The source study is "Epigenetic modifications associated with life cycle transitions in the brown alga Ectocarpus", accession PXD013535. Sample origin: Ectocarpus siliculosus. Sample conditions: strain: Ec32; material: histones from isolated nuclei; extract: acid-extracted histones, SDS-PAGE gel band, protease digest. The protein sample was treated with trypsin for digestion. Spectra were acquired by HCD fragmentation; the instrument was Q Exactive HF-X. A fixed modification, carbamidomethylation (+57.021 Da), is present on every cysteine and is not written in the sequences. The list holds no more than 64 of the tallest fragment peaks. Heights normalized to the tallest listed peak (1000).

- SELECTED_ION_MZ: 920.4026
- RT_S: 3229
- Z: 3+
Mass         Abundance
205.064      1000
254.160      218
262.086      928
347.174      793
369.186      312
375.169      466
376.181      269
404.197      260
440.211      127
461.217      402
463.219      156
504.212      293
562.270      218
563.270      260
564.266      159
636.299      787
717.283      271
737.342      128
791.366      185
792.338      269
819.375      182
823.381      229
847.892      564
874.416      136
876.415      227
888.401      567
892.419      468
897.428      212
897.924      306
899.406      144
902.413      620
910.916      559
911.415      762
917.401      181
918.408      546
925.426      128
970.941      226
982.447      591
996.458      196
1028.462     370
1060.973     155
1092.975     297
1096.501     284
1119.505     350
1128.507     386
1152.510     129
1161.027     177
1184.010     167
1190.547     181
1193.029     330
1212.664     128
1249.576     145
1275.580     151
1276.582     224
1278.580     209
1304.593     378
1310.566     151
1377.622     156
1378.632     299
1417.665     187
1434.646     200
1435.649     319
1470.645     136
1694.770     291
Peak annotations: 376.181 is y3, 636.299 is y5, 737.342 is y6, 925.426 is y8, 463.219 is y8^2, 982.447 is y9, 1119.505 is y10, 1190.547 is y11, 1304.593 is y12, 1417.665 is y13, 819.375 is y15^2, 1694.770 is y16, 847.892 is y16^2, 897.428 is y17^2, 970.941 is y18^2, 1028.462 is y19^2, 1092.975 is y20^2, 1128.507 is y21^2, 1193.029 is y22^2, 1249.576 is y23^2, 205.064 is b2, 262.086 is b3, 375.169 is b4, 504.212 is b5, 996.458 is y19-CH4SO^2, 1060.973 is y20-CH4SO^2, 1096.501 is y21-CH4SO^2, 440.211 is b5-CH4SO, 1184.010 is b23-NH3^2, 347.174 is a4, 897.924 is y17^2 13C
Likeliest peptide: M(+15.99)GGIEAEDM(+15.99)VGGYINAHGTSTPYNDK
Est. probability: 99%
Runners-up: none
PTMs: oxidation on M1 and oxidation on M9
Molecular formula: C115H175N31O44S2
Calculated monoisotopic mass: 2758.1851 Da
Precursor error: +0.3 ppm
Matched intensity: 54%
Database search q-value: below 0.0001
Species: Ectocarpus siliculosus
Neutral mass: 2758.186 Da
Residues the ladder does not order: M1-G2, G12-Y13, T19-S20, P22-Y23, N24-K26